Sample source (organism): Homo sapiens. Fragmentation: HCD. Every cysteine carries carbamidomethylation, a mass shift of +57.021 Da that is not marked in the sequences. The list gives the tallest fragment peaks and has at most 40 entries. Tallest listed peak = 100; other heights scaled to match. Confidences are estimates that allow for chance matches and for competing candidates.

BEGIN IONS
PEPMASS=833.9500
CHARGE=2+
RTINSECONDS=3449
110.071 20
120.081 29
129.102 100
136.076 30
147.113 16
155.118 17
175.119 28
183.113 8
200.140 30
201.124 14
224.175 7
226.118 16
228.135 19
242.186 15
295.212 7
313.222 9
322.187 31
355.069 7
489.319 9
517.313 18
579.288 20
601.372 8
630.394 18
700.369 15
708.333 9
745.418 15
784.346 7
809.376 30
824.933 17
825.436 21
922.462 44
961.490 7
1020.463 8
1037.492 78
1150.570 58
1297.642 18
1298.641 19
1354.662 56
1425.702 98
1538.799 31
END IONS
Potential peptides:
* KLAGFLDLTEQEFR | 90%
Formula: C76H119N19O23; Calculated monoisotopic mass: 1665.8726 Da; Error: +7.7 ppm; Share of listed intensity explained: 69%; Taxon: Homo sapiens; Observed mass: 1665.885 Da
Fragment ions: 120.081 -> Imm-F, 175.119 -> y1, 224.175 -> b2-H2O, 242.186 -> b2, 295.212 -> b3-H2O, 313.222 -> b3, 322.187 -> y2, 489.319 -> a5, 517.313 -> b5, 579.288 -> y4, 630.394 -> b6, 708.333 -> y5, 745.418 -> b7, 809.376 -> y6, 824.933 -> precursor-H2O++, 825.436 -> precursor-NH3++, 922.462 -> y7, 1020.463 -> y8-NH3, 1037.492 -> y8, 1150.570 -> y9, 1297.642 -> y10, 1298.641 -> y10 isotope, 1354.662 -> y11, 1425.702 -> y12, 1538.799 -> y13